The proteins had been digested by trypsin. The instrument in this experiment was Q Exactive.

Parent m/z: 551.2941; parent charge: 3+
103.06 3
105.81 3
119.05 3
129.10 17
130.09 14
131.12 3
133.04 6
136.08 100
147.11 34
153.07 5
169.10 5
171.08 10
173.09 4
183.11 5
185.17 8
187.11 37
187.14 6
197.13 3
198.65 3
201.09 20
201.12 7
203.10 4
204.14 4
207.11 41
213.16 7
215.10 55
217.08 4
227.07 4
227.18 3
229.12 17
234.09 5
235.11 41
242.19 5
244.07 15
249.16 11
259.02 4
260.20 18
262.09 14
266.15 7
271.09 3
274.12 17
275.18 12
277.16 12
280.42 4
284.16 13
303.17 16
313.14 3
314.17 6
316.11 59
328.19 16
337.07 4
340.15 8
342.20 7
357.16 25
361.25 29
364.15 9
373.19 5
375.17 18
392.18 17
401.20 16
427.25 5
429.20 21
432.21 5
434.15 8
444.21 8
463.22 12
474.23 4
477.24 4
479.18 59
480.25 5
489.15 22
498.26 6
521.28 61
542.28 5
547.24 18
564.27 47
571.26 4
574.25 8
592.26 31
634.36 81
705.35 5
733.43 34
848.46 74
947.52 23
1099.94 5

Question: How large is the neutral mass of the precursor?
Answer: Evaluating 3 × (m/z − 1.00728) gives 1650.860 Da.

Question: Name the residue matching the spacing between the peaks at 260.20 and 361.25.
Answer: The observed gap, 101.05, agrees with the residue mass of threonine (T), 101.05.

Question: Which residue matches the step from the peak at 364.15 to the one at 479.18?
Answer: With a residue mass of 115.03, aspartate (D) matches the gap of 115.03.

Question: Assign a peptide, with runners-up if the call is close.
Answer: YAEDLIVDVLC(+57.02)TIK
Confidence in the match: firm

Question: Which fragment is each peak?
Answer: 136.08 imm(Y); 634.36 y5; 848.46 y7; 521.28 y4; 479.18 b4; 316.11 int(AED); 215.10 int(VD); 564.27 a5; 235.11 b2; 207.11 a2; 187.11 int(VD-CO); 147.11 y1; 733.43 y6; 592.26 b5; 361.25 y3; 357.16 int(LC(+57.02)T-H2O); 947.52 y8; 429.20 int(AEDL); 201.09 int(AE); 375.17 int(LC(+57.02)T); 260.20 y2; 274.12 int(LC(+57.02)); 229.12 int(DL); 129.10 y1-H2O; 328.19 int(IVD); 244.07 int(C(+57.02)T-H2O); 262.09 int(C(+57.02)T); 130.09 y1-NH3; 364.15 b3; 574.25 b5-H2O; 185.17 int(IV-CO); 213.16 int(IV); 342.20 int(DLI); 201.12 int(DL-CO); 133.04 imm(C(cam)); 314.17 int(VDV); 427.25 int(IVDV); 234.09 int(C(+57.02)T-CO); 373.19 int(VLC(+57.02)); 242.19 y2-H2O; 705.35 b6; 173.09 int(AE-CO); 227.18 int(LI)

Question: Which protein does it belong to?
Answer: Ribosomal subunit interface protein (HMPREF9195_00081, A0AA87NT90, Treponema medium), residues 29 to 42.